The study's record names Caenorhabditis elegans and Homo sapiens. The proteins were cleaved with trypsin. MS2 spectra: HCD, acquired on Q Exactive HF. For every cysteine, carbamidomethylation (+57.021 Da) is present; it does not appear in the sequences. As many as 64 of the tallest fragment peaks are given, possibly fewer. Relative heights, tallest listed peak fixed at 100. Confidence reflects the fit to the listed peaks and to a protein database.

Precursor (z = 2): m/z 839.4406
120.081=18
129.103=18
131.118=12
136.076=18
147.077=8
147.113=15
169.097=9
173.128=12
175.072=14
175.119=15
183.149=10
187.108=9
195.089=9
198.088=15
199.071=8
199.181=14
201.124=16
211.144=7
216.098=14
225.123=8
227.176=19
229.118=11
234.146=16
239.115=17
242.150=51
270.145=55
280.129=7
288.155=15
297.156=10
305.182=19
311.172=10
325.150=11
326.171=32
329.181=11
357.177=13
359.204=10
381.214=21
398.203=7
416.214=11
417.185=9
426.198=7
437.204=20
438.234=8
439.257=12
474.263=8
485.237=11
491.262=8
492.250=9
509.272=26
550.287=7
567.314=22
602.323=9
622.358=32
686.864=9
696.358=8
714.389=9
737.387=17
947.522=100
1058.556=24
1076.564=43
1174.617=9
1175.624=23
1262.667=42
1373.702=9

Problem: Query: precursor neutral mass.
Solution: 1676.867 Da; that is (m/z − 1.00728) times 2.

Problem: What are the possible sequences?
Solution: SSLQSVEPLDLQFSK (prob. 99%)

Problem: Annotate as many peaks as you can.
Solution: [(120.081, "immonium F"), (129.103, "y1-H2O"), (147.077, "a2"), (147.113, "y1"), (169.097, "internal-SV-H2O"), (173.128, "internal-SL-CO"), (175.072, "b2"), (183.149, "internal-PL-CO"), (187.108, "internal-SV"), (198.088, "internal-QS-H2O"), (201.124, "internal-SL"), (211.144, "internal-PL"), (216.098, "internal-QS"), (229.118, "internal-VE"), (234.146, "y2"), (242.150, "internal-LQ"), (270.145, "b3-H2O"), (288.155, "b3"), (311.172, "internal-SLQ-H2O"), (326.171, "internal-VEP"), (329.181, "internal-SLQ"), (357.177, "internal-DLQ"), (381.214, "y3"), (398.203, "b4-H2O"), (416.214, "b4"), (439.257, "internal-VEPL"), (474.263, "y8++"), (485.237, "b5-H2O"), (491.262, "y4-H2O"), (492.250, "y4-NH3"), (509.272, "y4"), (567.314, "internal-PLDLQ"), (602.323, "b6"), (622.358, "y5"), (686.864, "y12-H2O++"), (737.387, "y6"), (947.522, "y8"), (1058.556, "y9-H2O"), (1076.564, "y9"), (1175.624, "y10"), (1262.667, "y11"), (1373.702, "y12-NH3")]